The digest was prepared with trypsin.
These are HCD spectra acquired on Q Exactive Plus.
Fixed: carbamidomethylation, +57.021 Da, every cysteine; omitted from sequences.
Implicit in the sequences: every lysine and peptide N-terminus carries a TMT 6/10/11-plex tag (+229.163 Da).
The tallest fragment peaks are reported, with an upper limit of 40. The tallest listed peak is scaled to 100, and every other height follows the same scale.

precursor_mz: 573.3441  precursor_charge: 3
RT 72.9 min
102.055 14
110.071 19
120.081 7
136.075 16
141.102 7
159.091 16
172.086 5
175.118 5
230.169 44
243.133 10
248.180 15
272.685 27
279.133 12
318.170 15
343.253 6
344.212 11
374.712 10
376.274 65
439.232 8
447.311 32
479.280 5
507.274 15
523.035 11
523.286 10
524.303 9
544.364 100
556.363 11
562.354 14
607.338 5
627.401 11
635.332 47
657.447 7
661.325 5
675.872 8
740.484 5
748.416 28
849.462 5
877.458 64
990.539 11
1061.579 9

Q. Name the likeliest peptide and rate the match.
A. NYQLELALPAK - very strong, 99%

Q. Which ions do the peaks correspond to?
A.
544.364  y3
376.274  y1
877.458  b5
635.332  b3
230.169  whole tag
447.311  y2
748.416  b4
272.685  y3²⁺
136.075  Imm-Y
507.274  b2
102.055  Imm-E
990.539  b6
344.212  b1
243.133  LE internal
1061.579  b7
657.447  y4
479.280  a2
607.338  a3
849.462  a5

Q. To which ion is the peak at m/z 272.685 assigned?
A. The peak at m/z 272.685 is y3²⁺: the last 3 residues (PAK), charge 2+.

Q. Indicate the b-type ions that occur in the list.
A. b1, b2, b3, b4, b5, b6 and b7.